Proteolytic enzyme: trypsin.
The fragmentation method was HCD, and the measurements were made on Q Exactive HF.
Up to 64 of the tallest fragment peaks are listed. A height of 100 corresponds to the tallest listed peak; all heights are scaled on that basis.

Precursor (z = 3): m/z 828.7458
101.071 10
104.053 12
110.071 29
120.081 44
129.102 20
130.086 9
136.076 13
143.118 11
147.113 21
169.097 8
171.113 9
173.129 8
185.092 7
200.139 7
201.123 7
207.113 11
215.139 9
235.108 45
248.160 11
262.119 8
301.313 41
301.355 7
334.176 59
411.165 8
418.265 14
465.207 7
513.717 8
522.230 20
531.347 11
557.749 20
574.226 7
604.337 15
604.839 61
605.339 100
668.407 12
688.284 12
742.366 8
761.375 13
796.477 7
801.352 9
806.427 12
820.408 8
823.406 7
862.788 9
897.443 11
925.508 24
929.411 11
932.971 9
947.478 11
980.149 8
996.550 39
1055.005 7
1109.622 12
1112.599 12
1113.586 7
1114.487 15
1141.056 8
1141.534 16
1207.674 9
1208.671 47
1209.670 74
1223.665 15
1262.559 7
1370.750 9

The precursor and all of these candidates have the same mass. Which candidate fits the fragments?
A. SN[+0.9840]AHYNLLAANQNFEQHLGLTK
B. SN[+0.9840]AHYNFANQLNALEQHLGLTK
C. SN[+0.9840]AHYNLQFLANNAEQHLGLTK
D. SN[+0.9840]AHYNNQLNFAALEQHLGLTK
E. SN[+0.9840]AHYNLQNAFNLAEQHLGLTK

SN[+0.9840]AHYNLQNAFNLAEQHLGLTK, choice E. For the b and y ions, the match counts are 10 for A, 11 for B, 13 for C, 11 for D and 19 for E.

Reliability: 0.95
What each peak is: immonium Q = 101.071; immonium H = 110.071; immonium F = 120.081; y1-H2O = 129.102; y1-NH3 = 130.086; immonium Y = 136.076; y1 = 147.113; y4-NH3++ = 201.123; y2 = 248.160; b4 = 411.165; y4 = 418.265; b8++ = 465.207; b9-NH3++ = 513.717; b9++ = 522.230; y5 = 531.347; b10++ = 557.749; b5 = 574.226; y6 = 668.407; y7 = 796.477; b7 = 801.352; y8 = 925.508; b8 = 929.411; y17-NH3++ = 947.478; y9 = 996.550; y10 = 1109.622; b10 = 1114.487; y11 = 1223.665; y12 = 1370.750